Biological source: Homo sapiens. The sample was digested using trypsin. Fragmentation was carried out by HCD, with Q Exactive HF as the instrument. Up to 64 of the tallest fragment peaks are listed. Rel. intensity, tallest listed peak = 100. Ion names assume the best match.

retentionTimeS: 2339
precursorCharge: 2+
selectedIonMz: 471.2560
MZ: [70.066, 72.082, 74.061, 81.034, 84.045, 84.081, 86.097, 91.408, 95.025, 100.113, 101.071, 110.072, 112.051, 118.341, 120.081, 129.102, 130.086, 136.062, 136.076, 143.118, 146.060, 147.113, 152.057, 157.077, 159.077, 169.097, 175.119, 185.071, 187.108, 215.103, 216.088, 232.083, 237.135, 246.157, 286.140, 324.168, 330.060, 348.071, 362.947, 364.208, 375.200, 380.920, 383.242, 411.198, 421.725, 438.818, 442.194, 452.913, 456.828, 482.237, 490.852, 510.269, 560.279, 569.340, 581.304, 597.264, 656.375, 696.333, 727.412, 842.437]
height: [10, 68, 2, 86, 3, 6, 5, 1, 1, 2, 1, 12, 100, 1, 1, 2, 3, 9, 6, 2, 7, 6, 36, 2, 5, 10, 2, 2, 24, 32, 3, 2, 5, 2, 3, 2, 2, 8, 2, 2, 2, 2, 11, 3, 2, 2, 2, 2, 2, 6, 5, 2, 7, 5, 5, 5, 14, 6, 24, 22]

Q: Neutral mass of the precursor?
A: Multiplying (m/z − 1.00728) by 2 gives a neutral mass of 940.497 Da.

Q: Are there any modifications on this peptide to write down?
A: No modifications to list.

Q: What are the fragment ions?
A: 147.113 y1 +K, 383.242 y3 +HV, 569.340 y5 +SV, 656.375 y6 +S, 727.412 y7 +A, 364.208 y7^2, 842.437 y8 +D, 421.725 y8^2, 215.103 b2 +VD, 286.140 b3 +A, 696.333 b7, 129.102 y1-H2O, 130.086 y1-NH3, 442.194 b5-H2O, 187.108 a2, 324.168 internal SVH, 411.198 internal SSVH, 72.082 imm. V, 84.081 imm. K-NH3, 110.072 imm. H

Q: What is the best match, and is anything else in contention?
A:
1. VDASSVHVK (99%)

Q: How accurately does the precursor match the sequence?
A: Calculated m/z 471.2562 implies an error of -0.4 ppm.

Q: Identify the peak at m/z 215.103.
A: The peak at m/z 215.103 belongs to b2, i.e. the first 2 residues (VD), charge 1+.

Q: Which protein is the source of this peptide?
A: Propionyl-CoA carboxylase alpha chain, mitochondrial (PCCA, P05165), residues 96 to 104.

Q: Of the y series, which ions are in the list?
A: y1, y3, y5, y6, y7 and y8.